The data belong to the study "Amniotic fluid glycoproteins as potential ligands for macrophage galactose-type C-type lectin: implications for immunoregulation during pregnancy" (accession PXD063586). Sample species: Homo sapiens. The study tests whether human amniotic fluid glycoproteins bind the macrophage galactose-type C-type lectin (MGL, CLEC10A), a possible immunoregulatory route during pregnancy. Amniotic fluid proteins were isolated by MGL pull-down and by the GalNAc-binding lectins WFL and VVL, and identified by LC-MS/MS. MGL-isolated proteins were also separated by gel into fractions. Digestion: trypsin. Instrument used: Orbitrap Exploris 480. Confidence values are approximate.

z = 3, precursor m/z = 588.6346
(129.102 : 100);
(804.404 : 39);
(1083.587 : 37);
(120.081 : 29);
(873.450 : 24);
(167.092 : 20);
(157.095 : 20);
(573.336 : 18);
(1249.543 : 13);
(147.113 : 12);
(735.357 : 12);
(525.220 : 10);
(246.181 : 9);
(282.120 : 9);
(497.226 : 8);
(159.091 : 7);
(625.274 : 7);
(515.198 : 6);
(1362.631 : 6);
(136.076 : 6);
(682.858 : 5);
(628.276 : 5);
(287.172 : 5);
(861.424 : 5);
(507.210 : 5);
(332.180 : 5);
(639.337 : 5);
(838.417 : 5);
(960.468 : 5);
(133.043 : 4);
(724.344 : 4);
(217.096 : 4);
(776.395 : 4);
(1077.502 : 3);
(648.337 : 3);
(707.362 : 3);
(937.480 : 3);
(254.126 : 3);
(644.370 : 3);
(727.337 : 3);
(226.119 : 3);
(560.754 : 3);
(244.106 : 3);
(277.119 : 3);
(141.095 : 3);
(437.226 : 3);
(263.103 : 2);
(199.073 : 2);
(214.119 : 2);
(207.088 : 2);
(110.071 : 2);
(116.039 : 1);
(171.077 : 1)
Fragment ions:
- y1 +K, 147.113
- y2 +V, 246.181
- y5 +C(cam)EI, 648.337
- y6 +Q, 776.395
- y7 +P, 873.450
- y7^2, 437.226
- y9 +PL, 1083.587
- y10^2 +H(cam), 639.337
- y11^2 +S, 682.858
- y13^2 +GW, 804.404
- b2 +GV, 157.095
- b3 +G, 214.119
- a2, 129.102
- int. PQ, 226.119
- int. GW, 244.106
- int. SH(cam)-CO, 254.126
- int. SH(cam), 282.120
- int. GWSH(cam), 525.220
- int. PQC(cam)EI, 628.276
- imm. H, 110.071
- imm. C(cam), 133.043
- imm. W, 159.091
What it could be:
1. GVGWSH(cam)PLPQC(cam)EIVK (probable)
Chemical formula: C79H122N22O22S | Mass error: -0.3 ppm | Species: Homo sapiens | Measured neutral mass: 1762.882 Da | Stretches of unproven order: G1-V2, P7-L8, C11-I13